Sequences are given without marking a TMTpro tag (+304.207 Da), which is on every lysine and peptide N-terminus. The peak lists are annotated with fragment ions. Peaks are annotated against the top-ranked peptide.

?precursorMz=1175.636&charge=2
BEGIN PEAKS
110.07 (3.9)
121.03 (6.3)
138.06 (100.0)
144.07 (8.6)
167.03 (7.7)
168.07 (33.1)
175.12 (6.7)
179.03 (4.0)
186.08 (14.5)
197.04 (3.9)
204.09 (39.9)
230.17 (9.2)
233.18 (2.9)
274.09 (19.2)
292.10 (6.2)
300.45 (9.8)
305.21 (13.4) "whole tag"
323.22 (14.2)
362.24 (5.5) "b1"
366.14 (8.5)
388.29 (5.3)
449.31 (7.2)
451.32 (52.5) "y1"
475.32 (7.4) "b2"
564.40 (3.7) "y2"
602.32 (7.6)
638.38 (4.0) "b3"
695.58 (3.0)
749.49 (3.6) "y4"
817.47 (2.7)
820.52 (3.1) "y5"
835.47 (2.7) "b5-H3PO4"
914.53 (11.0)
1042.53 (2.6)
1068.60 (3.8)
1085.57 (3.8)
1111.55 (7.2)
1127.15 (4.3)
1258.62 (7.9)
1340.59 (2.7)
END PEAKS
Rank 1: GIYQS[+79.9663]LEGAVQAGQLK
Conf.: 0.99
Elemental formula: C89[13C]14H171N22[15N]4O33P
Monoisotopic mass: 2349.2591 Da
Share of listed intensity explained: 21%
Cleavages seen: 7 of 15
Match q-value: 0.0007
Observed mass: 2349.257 Da

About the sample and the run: Biological source: Homo sapiens. Digestion of the proteins employed trypsin. Run on Q Exactive HF-X. Fragments with a clear isotope pattern were recalculated as singly charged ions.